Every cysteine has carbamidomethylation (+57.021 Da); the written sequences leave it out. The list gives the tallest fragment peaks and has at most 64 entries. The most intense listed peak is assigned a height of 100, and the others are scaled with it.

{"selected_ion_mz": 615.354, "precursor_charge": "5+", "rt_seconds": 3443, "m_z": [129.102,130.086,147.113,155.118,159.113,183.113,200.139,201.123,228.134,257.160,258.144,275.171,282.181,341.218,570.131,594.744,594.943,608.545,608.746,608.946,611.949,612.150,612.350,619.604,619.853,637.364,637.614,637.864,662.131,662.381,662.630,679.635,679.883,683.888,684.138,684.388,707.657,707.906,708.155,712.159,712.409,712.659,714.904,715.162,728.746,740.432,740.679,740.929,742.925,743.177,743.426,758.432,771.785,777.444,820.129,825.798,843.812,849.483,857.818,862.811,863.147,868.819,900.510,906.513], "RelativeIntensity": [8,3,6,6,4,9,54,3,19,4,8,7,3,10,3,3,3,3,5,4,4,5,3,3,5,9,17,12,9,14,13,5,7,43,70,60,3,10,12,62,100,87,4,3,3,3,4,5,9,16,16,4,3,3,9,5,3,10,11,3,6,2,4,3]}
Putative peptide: NLLSVAYKNVIGARRASWRIISSIEQK
Reliability: good, 90%
PTMs: none
Matched intensity: 18%
Source protein: 14-3-3 protein epsilon (YWHAE, P62258)
Precursor neutral mass: 3071.734 Da
Order not fixed by the main ion series: N1-L2, S4-V5, Y7-K8, N9-E25
Peak identities: y1-H2O 129.102, y1-NH3 130.086, y1 147.113, a2 200.139, b2 228.134, y2-H2O 257.160, y2-NH3 258.144, y2 275.171, b3 341.218, p-NH3⁵⁺ 611.949, p-NH3⁵⁺+i 612.150, p-NH3⁵⁺+2i 612.350, y19³⁺ 728.746, y21³⁺ 825.798, y22³⁺ 849.483, y8-NH3 900.510

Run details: The origin of the sample is Homo sapiens. Digestion: trypsin. Note that fragmentation was by HCD.